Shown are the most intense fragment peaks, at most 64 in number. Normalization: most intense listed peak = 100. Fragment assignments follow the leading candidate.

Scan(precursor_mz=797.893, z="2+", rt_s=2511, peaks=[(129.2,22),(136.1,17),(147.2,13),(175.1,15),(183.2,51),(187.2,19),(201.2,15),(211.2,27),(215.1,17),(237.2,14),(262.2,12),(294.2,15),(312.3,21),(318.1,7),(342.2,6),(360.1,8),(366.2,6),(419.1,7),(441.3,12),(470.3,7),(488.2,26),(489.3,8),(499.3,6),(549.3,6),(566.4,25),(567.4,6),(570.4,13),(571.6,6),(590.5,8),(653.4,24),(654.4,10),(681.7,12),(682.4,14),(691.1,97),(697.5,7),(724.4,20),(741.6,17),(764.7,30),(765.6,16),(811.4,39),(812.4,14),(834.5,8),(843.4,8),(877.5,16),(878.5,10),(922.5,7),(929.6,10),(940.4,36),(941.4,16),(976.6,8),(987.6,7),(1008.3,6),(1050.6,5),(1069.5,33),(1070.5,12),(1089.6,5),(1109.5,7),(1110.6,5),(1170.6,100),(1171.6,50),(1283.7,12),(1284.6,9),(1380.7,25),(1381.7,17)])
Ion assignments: y1 = 175.1 | y4 = 566.4 | y5 = 653.4 | y6 = 724.4 | y7 = 811.4 | y8 = 940.4 | y9 = 1069.5 | y10 = 1170.6 | y11 = 1283.7 | y12 = 1380.7 | y12(2+) = 691.1 | y13(2+) = 741.6 | b2 = 215.1 | b3 = 312.3 | y4-NH3 = 549.3 | y8-H2O = 922.5 | b3-H2O = 294.2 | b11-NH3 = 1109.5 | a2 = 187.2 | imm. Y = 136.1 | y4 M+1 = 567.4 | y5 M+1 = 654.4 | y7 M+1 = 812.4 | y8 M+1 = 941.4 | y9 M+1 = 1070.5 | b11-NH3 M+1 = 1110.6 | y10 M+1 = 1171.6 | y11 M+1 = 1284.6 | y12 M+1 = 1381.7
Possible sequences:
#1 ITPITEESASPMYR (0.99)
Monoisotopic mass: 1593.7709 Da; Observed mass: 1593.771 Da

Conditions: Organism: Mus musculus. Sample details: strain: TX1072 female embryonic stem cell line or derived clone; material: embryonic stem cell nuclear extract; extract: anti-FLAG immunoprecipitation, on-bead digest. Proteins were digested with trypsin. The mass spectrometer used was Orbitrap Fusion, with HCD as the fragmentation method. Fragments were measured at unit resolution, so match them within 0.5 m/z.